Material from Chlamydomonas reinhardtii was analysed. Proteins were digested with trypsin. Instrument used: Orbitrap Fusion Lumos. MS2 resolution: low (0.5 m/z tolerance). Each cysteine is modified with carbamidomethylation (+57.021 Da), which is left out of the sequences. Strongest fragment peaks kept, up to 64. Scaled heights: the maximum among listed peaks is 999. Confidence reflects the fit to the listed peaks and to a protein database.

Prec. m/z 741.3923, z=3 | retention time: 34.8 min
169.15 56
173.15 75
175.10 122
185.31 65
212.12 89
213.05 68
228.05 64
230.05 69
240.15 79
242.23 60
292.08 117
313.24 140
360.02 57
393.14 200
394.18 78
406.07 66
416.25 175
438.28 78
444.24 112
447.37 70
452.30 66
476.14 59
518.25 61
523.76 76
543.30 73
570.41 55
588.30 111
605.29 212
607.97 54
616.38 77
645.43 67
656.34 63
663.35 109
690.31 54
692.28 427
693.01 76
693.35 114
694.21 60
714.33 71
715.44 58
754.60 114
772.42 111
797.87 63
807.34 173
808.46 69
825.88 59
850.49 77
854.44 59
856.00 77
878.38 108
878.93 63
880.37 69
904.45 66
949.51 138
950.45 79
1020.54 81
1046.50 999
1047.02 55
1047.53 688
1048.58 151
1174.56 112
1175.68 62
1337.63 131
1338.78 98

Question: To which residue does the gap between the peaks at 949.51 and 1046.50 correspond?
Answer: Gap: 96.99 | Match: proline (P) | Residue mass: 97.05

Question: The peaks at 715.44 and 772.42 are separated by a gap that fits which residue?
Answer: A gap of 56.98 fits glycine (G), residue mass 57.02.

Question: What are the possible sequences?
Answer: KTVLMAAGLYKPAADSPDFAR
Probability: 0.99

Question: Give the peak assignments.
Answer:
175.10: y1
393.14: y3
605.29: y5
692.28: y6
807.34: y7
878.38: y8
949.51: y9
1046.50: y10
523.76: y10++
1174.56: y11
1337.63: y12
754.60: y14++
230.05: b2
715.44: b7
772.42: b8
228.05: y2-H2O
212.12: b2-H2O
616.38: a6
1020.54: a10
808.46: y7 isotope
950.45: y9 isotope
1175.68: y11 isotope
1338.78: y12 isotope

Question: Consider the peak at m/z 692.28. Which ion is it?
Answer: You are looking at y6 at m/z 692.28, which corresponds to the last 6 residues (SPDFAR), charge 1+.

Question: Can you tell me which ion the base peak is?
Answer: The signal at m/z 1046.50 corresponds to y10, namely the last 10 residues (PAADSPDFAR), charge 1+.